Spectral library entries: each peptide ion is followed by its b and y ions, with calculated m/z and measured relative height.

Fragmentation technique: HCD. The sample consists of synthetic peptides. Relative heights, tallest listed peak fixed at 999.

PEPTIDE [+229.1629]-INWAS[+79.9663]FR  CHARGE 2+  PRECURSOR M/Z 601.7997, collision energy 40
175.119 -- 999 "y1+"
322.187 -- 350 "y2+"
343.254 -- 699 "b1+"
457.297 -- 689 "b2+"
643.377 -- 320 "b3+"
714.414 -- 150 "b4+"

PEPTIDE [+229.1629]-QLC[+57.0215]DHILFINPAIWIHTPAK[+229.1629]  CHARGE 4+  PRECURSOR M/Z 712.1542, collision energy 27
376.276 -- 180 "y1+"
391.740 -- 120 "y5++"
442.218 -- 949 "b5++"
498.760 -- 849 "b6++"
544.366 -- 999 "y3+"
555.302 -- 699 "b7++"
628.837 -- 579 "b8++"
645.413 -- 350 "y4+"
681.908 -- 420 "y10++"
685.379 -- 340 "b9++"
734.401 -- 350 "b16+++"
738.930 -- 400 "y11++"
742.400 -- 390 "b10++"
746.370 -- 140 "b4+"
768.084 -- 539 "b17+++"
782.472 -- 380 "y5+"
795.472 -- 340 "y12++"
826.445 -- 240 "b12++"
869.006 -- 470 "y13++"
882.987 -- 400 "b13++"
925.548 -- 539 "y14++"
976.027 -- 120 "b14++"
982.090 -- 120 "y15++"

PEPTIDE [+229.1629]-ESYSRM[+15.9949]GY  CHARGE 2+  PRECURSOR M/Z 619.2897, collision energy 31
182.081 -- 364 "y1+"
239.103 -- 479 "y2+"
359.213 -- 603 "b1+"
386.138 -- 125 "y3+"
426.724 -- 999 "b5++"
446.245 -- 343 "b2+"
500.242 -- 156 "b6++"
528.753 -- 146 "b7++"
609.308 -- 645 "b3+"
629.271 -- 83 "y5+"
696.340 -- 448 "b4+"
852.441 -- 114 "b5+"
879.367 -- 302 "y7+"

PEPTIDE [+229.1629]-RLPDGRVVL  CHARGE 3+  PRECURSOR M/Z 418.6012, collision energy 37
132.102 -- 363 "y1+"
193.639 -- 763 "b1++"
231.170 -- 127 "y2+"
250.181 -- 54 "b2++"
298.708 -- 36 "b3++"
356.221 -- 999 "b4++"
378.224 -- 127 "y7++"
384.732 -- 164 "b5++"
386.271 -- 127 "b1+"
462.782 -- 91 "b6++"
512.317 -- 36 "b7++"
543.361 -- 908 "y5+"
658.388 -- 490 "y6+"
711.435 -- 54 "b4+"
755.441 -- 381 "y7+"
768.457 -- 54 "b5+"
868.525 -- 91 "y8+"

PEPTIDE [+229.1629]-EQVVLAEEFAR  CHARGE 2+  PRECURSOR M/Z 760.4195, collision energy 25
175.119 -- 849 "y1+"
359.213 -- 889 "b1+"
393.224 -- 899 "y3+"
487.271 -- 470 "b2+"
522.267 -- 999 "y4+"
586.340 -- 729 "b3+"
651.310 -- 170 "y5+"
685.408 -- 659 "b4+"
722.347 -- 330 "y6+"
798.492 -- 559 "b5+"
835.431 -- 420 "y7+"
869.529 -- 370 "b6+"
934.499 -- 509 "y8+"
998.572 -- 589 "b7+"
1033.568 -- 230 "y9+"
1127.615 -- 529 "b8+"
1161.626 -- 440 "y10+"
1274.683 -- 130 "b9+"
1345.720 -- 140 "b10+"

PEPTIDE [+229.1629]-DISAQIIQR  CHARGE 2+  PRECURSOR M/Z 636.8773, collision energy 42
175.119 -- 999 "y1+"
303.178 -- 160 "y2+"
345.197 -- 879 "b1+"
416.262 -- 100 "y3+"
458.281 -- 180 "b2+"
529.346 -- 50 "y4+"
545.313 -- 270 "b3+"
616.350 -- 350 "b4+"
657.404 -- 40 "y5+"
728.441 -- 60 "y6+"
744.409 -- 729 "b5+"
815.473 -- 120 "y7+"
857.493 -- 170 "b6+"
928.557 -- 280 "y8+"
970.577 -- 30 "b7+"

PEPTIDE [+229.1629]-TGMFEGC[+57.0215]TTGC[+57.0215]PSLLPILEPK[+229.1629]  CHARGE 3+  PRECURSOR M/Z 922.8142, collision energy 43
331.218 -- 50 "b1+"
376.276 -- 200 "y1+"
388.239 -- 60 "b2+"
473.328 -- 999 "y2+"
519.280 -- 220 "b3+"
602.371 -- 100 "y3+"
666.348 -- 180 "b4+"
715.455 -- 130 "y4+"
795.391 -- 210 "b5+"
828.539 -- 30 "y5+"
852.412 -- 170 "b6+"
925.592 -- 160 "y6+"
1012.443 -- 110 "b7+"
1113.491 -- 50 "b8+"
1214.538 -- 40 "b9+"
1271.560 -- 70 "b10+"
1431.590 -- 60 "b11+"

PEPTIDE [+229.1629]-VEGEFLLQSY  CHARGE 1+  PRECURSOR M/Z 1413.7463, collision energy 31
329.239 -- 130 "b1+"
458.281 -- 210 "b2+"
515.303 -- 70 "b3+"
644.345 -- 519 "b4+"
791.414 -- 789 "b5+"
904.498 -- 999 "b6+"
1017.582 -- 609 "b7+"
1145.640 -- 380 "b8+"
1232.672 -- 100 "b9+"

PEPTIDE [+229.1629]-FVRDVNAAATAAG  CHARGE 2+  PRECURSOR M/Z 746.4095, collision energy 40
147.076 -- 210 "y2+"
218.114 -- 50 "y3+"
377.239 -- 100 "b1+"
476.307 -- 90 "b2+"
480.777 -- 340 "b6++"
516.295 -- 579 "b7++"
551.814 -- 999 "b8++"
587.333 -- 819 "b9++"
632.408 -- 70 "b3+"
637.856 -- 340 "b10++"
673.375 -- 70 "b11++"
747.435 -- 60 "b4+"
960.546 -- 90 "b6+"
1031.583 -- 70 "b7+"
1102.621 -- 130 "b8+"
1173.658 -- 80 "b9+"
1274.705 -- 20 "b10+"

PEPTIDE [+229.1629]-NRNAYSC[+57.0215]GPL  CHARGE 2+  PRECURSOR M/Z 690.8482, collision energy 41
229.155 -- 999 "y2+"
286.176 -- 190 "y3+"
344.213 -- 70 "b1+"
424.732 -- 100 "b5++"
446.207 -- 20 "y4+"
468.248 -- 100 "b6++"
500.314 -- 60 "b2+"
548.264 -- 190 "b7++"
576.775 -- 230 "b8++"
614.357 -- 40 "b3+"
625.301 -- 40 "b9++"
685.394 -- 60 "b4+"
848.458 -- 70 "b5+"
935.490 -- 70 "b6+"
1037.483 -- 20 "y9+"
1095.520 -- 50 "b7+"
1152.542 -- 100 "b8+"

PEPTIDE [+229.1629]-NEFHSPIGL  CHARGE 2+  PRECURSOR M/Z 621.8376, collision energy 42
132.102 -- 20 "y1+"
189.123 -- 50 "y2+"
302.207 -- 50 "y3+"
344.213 -- 150 "b1+"
379.195 -- 440 "b4++"
399.260 -- 110 "y4+"
422.711 -- 480 "b5++"
471.238 -- 260 "b6++"
473.256 -- 859 "b2+"
486.292 -- 20 "y5+"
527.780 -- 10 "b7++"
556.290 -- 10 "b8++"
620.324 -- 999 "b3+"
757.383 -- 180 "b4+"
844.415 -- 90 "b5+"

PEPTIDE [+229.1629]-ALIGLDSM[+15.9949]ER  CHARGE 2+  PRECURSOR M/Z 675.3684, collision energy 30
175.119 -- 420 "y1+"
301.207 -- 410 "b1+"
304.162 -- 70 "y2+"
414.291 -- 529 "b2+"
527.375 -- 490 "b3+"
538.229 -- 819 "y4+"
584.397 -- 140 "b4+"
653.256 -- 50 "y5+"
697.481 -- 180 "b5+"
812.508 -- 999 "b6+"
823.361 -- 200 "y7+"
899.540 -- 60 "b7+"
936.445 -- 120 "y8+"
1049.530 -- 70 "y9+"
1175.618 -- 80 "b9+"